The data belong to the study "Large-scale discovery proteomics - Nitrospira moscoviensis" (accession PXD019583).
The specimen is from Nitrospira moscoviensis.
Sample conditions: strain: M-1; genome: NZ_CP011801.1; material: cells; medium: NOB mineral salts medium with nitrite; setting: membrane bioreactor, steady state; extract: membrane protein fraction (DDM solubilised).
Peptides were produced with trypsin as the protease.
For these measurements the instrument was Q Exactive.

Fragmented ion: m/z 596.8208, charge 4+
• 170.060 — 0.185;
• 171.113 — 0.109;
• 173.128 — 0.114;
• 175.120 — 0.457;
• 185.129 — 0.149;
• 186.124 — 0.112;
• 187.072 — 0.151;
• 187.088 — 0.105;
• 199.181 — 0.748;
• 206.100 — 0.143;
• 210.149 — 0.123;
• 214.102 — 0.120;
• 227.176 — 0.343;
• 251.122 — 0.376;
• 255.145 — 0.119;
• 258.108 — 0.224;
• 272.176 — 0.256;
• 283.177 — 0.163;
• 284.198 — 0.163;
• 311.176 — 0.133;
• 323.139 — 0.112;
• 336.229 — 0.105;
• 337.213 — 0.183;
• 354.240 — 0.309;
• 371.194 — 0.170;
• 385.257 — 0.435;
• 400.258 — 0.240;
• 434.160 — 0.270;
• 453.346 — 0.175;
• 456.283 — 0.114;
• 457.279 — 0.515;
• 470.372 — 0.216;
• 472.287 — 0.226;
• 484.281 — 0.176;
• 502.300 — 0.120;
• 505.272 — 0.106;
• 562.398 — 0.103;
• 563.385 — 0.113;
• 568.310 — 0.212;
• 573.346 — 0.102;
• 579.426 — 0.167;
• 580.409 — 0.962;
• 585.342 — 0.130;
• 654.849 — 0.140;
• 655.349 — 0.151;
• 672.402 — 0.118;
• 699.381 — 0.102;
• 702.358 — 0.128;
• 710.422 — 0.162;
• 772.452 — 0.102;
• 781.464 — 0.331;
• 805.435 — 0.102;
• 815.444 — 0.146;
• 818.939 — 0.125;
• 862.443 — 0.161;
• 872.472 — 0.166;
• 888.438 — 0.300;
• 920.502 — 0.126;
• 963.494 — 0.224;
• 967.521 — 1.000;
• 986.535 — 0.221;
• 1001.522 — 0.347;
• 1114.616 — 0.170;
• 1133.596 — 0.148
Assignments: 400.258 [y4], 457.279 [y5], 585.342 [y6], 805.435 [y8], 862.443 [y9], 963.494 [y10], 1133.596 [y12], 872.472 [b7], 1001.522 [b8], 1114.616 [b9], 654.849 [b11²⁺], 818.939 [b15²⁺], 568.310 [y6-NH3], 272.176 [a2], 655.349 [b11²⁺ iso1]
Candidate: IWARPTFEIHGLTGGYQGPGVK 0.99
PTMs: none; Theoretical neutral mass: 2383.2437 Da; Error: +4.4 ppm; Cleavages seen: 12 of 21; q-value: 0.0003; Species: Nitrospira moscoviensis; Order taken from the database: I1-F7, P19-K22
Another precursor seems to contribute: LLGEAIPDLPR/2 at m/z 597.35, with 175.120 [y1], 227.176 [b2], 284.198 [b3], 385.257 [y3], 484.281 [b5], 710.422 [y6], 781.464 [y7], 967.521 [y9]